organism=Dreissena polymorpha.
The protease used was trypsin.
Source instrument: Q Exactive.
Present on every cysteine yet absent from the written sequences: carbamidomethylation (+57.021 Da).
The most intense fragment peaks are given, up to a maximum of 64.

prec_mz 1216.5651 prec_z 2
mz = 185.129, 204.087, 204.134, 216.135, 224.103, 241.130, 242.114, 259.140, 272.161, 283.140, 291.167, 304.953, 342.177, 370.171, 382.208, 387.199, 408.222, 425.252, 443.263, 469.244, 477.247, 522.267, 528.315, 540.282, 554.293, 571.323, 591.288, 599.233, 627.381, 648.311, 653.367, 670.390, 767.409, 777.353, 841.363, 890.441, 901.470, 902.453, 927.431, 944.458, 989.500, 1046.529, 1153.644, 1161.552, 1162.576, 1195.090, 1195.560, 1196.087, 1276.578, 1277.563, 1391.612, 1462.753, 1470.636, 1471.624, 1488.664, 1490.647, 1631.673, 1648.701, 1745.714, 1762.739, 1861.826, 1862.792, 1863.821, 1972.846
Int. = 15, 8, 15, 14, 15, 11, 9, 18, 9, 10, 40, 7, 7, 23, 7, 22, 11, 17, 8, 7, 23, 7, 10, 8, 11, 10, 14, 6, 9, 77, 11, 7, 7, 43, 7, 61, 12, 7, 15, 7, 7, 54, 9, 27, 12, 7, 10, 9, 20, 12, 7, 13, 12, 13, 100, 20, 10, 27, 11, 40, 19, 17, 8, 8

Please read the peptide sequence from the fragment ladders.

A precursor at m/z 1216.5651 with charge 2+ means a neutral mass of 2431.116 Da.

In the y series, reading runs from the C-terminus and begins at water plus a proton (19.018):
y2 204.134: +185.116 = possibly G + K
y3 291.167: +87.033 = S
y4 477.247: +186.080 = W
y5 591.288: +114.041 = N
y6 648.311: +57.023 = G
y7 777.353: +129.042 = E
y8 890.441: +113.088 = L/I
y9 989.500: +99.059 = V
y10 1046.529: +57.029 = G
y11 1161.552: +115.023 = D
y12 1276.578: +115.026 = D
y13 1391.612: +115.034 = D
y14 1488.664: +97.052 = P
y15 1648.701: +160.037 = C(+57.02)
y16 1762.739: +114.038 = N
y17 1861.826: +99.087 = V
Mass difference, last y ion to MH+: 570.30 = a gap, left open

b ladder as read from the N-terminus, with a proton (1.007) as the base:
b2 185.129: +184.122 = possibly A + L/I
b3 272.161: +87.032 = S
b4 443.263: +171.102 = K(+43.01)
b5 571.323: +128.060 = Q
b6 670.390: +99.067 = V
b8 944.458: +274.068 = possibly C(+57.02) + N

Putting the steps together: (184.122 Da)SK(+43.01)QVNCPDDDGVLEGNWS(185.116 Da). This is not a full sequence. L stands for leucine or isoleucine, which have the same mass.

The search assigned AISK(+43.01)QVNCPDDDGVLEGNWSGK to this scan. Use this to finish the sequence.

AI weighs 184.121, for the gap of 184.122.
GK weighs 185.116, for the gap of 185.116.
Calculated mass 2431.107 Da; observed 2431.116 Da.

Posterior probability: 0.90
Marked peaks: b2 (185.129), y2 (204.134), internal-SK(+43.01)-18 (241.130), internal-SK(+43.01) (259.140), b3 (272.161), y3 (291.167), internal-QVN (342.177), internal-SK(+43.01)Q (387.199), b4-18 (425.252), b4 (443.263), y4 (477.247), b5-17 (554.293), b5 (571.323), y5 (591.288), internal-PDDDGV (599.233), y6 (648.311), b6-17 (653.367), b6 (670.390), b7-17 (767.409), y7 (777.353), y8 (890.441), b8-17 (927.431), b8 (944.458), y9 (989.500), y10 (1046.529), y11 (1161.552), y12 (1276.578), y13 (1391.612), y14-18 (1470.636), y14-17 (1471.624), y14 (1488.664), y15-17 (1631.673), y15 (1648.701), y16-17 (1745.714), y16 (1762.739), y17 (1861.826), y18-17 (1972.846)